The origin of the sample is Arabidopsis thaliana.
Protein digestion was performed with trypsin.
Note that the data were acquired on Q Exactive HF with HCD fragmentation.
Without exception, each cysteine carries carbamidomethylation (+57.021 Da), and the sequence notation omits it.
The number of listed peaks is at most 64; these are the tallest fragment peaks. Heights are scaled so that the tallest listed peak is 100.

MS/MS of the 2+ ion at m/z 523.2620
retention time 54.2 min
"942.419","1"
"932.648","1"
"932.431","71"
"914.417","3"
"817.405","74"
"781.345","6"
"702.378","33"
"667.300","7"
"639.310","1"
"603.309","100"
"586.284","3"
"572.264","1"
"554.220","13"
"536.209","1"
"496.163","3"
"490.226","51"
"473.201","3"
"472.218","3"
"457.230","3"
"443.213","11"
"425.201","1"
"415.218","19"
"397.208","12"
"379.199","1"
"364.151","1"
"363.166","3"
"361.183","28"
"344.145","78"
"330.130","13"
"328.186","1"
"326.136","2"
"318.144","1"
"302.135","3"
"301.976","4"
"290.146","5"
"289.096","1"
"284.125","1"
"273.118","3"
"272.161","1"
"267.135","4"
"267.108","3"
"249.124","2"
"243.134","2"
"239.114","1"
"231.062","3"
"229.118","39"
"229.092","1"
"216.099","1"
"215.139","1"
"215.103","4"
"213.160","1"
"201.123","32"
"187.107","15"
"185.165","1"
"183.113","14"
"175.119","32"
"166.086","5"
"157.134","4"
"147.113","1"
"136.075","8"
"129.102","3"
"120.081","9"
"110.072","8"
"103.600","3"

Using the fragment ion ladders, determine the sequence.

Precursor m/z 523.2620, charge 2+, neutral mass 1044.509 Da.

y series, C-terminal residue first, counted from water plus a proton (19.018):
y1 175.119: +156.101 = R
y2 290.146: +115.027 = D
y3 361.183: +71.037 = A
y4 490.226: +129.043 = E
y5 603.309: +113.083 = L/I
y6 702.378: +99.069 = V
y7 817.405: +115.027 = D
y8 932.431: +115.026 = D
Mass difference, last y ion to MH+: 113.09 = L/I

b ladder from the N-terminus, baseline proton = 1.007:
b2 229.118: +228.111 = a mass that would fit D + L/I, or E + V, or M + P
b3 344.145: +115.027 = D
b4 443.213: +99.068 = V

The match is IDDVLEADR (calculated mass 1044.509 Da). These steps cannot tell L from I.

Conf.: secure
Peaks accounted for: y1 = 175.12, y2 = 290.15, y3 = 361.18, y4 = 490.23, y5 = 603.31, y6 = 702.38, y7 = 817.41, y8 = 932.43, b2 = 229.12, b3 = 344.15, b4 = 443.21, y2-NH3 = 273.12, y4-H2O = 472.22, y4-NH3 = 473.20, y5-NH3 = 586.28, y8-H2O = 914.42, b3-H2O = 326.14, b4-H2O = 425.20, a2 = 201.12, a4 = 415.22, internal VL-CO = 185.17, internal DV-CO = 187.11, internal VL = 213.16, internal DV = 215.10, internal LE-CO = 215.14, internal DD = 231.06, internal LE = 243.13, internal DVL = 328.19, internal DDV = 330.13, internal DVLE = 457.23